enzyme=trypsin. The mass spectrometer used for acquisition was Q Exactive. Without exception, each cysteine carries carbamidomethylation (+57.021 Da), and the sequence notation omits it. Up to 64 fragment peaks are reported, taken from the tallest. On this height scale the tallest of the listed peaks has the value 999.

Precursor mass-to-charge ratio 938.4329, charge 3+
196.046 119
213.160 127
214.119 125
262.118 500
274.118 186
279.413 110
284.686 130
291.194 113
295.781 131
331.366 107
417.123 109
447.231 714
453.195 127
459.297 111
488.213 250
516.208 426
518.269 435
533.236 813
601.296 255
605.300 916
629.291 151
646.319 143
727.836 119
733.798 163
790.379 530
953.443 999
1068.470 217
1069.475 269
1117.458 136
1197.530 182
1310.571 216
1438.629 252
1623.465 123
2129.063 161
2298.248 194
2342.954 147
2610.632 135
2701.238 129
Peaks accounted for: 447.23 = y4, 518.27 = y5, 605.30 = y6, 790.38 = y8, 953.44 = y9, 1068.47 = y10, 1310.57 = y12, 1438.63 = y14, 533.24 = b5, 646.32 = b6, 516.21 = b5-NH3, 629.29 = b6-NH3, 213.16 = internal-VI, 214.12 = internal-NV, 262.12 = internal-FN, 274.12 = internal-WS, 488.21 = internal-VDWS, 1069.48 = y10 isotope
Candidate: GDFNVILVDWSEGANQDYGQSAGNTR
Chance of being right: 90%
Elemental formula: C120H177N35O44 | Error: +2.8 ppm | Intensity explained: 72% | Bonds covered: 10 of 25 | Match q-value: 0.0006 | Neutral mass: 2812.277 Da